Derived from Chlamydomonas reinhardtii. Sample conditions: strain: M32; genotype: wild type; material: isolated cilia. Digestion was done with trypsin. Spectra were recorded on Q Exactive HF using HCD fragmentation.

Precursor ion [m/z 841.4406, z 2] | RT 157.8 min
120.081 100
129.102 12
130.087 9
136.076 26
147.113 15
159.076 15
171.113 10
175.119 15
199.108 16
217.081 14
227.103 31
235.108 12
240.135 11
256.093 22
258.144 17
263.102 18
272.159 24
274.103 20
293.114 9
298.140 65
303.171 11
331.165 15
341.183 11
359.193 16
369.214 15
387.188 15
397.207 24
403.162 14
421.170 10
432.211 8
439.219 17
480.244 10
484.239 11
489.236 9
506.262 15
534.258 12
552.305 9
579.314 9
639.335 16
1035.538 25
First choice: FDTGLIPEAVSLYEK
Conf.: 0.99
Molecular formula: C78H120N16O25 | Theoretical neutral mass: 1680.8611 Da | Bond coverage: 8 of 14 | Precursor neutral mass: 1680.867 Da | Order not shown by the fragments: F1-D2, T3-G4, P7-V10, Y13-E14
Peak annotations:
120.08,immonium F
298.14,internal PEA
227.10,internal PE
136.08,immonium Y
1035.54,y9
272.16,internal TGL
397.21,internal PEAV
256.09,internal DTG-H2O
274.10,internal DTG
263.10,b2
258.14,y2-H2O
439.22,y3
639.34,y5
199.11,internal PE-CO
147.11,y1
387.19,internal DTGL
159.08,internal TG
506.26,a5
403.16,b4-H2O
217.08,internal DT
235.11,a2
129.10,y1-H2O
534.26,b5
484.24,internal PEAVS
171.11,internal GL
421.17,b4
293.11,internal YE
130.09,y1-NH3
552.31,y4